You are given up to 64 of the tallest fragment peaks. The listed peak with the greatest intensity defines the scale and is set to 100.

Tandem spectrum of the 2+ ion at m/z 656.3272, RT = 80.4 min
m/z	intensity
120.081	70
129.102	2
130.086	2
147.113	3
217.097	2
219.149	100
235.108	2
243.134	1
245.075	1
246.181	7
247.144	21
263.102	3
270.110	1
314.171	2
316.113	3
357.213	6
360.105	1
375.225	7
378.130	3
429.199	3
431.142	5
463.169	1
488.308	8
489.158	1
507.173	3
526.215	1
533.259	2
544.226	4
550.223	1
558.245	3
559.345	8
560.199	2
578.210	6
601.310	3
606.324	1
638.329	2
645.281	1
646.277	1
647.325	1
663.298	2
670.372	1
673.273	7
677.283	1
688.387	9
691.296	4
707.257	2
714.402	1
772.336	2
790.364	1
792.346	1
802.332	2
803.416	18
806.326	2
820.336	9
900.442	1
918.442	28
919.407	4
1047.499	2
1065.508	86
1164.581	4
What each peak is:
120.081,Imm-F
129.102,y1-H2O
130.086,y1-NH3
147.113,y1
219.149,a2
235.108,int FD-CO
243.134,int LE
245.075,int DE
246.181,y2
247.144,b2
263.102,int FD
314.171,int EAL
316.113,int DEA
357.213,y3-H2O
360.105,int DDE
375.225,y3
378.130,int FDD
429.199,int DEAL
431.142,int DDEA
488.308,y4
507.173,int FDDE
533.259,y9(2+)
559.345,y5
647.325,parent-H2O(2+)
670.372,y6-H2O
688.387,y6
803.416,y7
918.442,y8
1047.499,y9-H2O
1065.508,y9
1164.581,y10
Suggested sequence: FVFDDEALEVK - near certain
Mods: none
Theoretical neutral mass: 1310.6394 Da
Mass error: +0.3 ppm
Matched intensity: 85%
Observed mass: 1310.640 Da
Order taken from the database: none

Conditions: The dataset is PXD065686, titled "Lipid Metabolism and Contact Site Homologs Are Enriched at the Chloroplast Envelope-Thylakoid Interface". Species: Lathyrus oleraceus. Recorded for this sample: material: chloroplast membrane fraction; extract: sucrose gradient membrane fraction, in-gel tryptic digest. Protease for the digest: trypsin. Note that the instrument was Orbitrap Eclipse.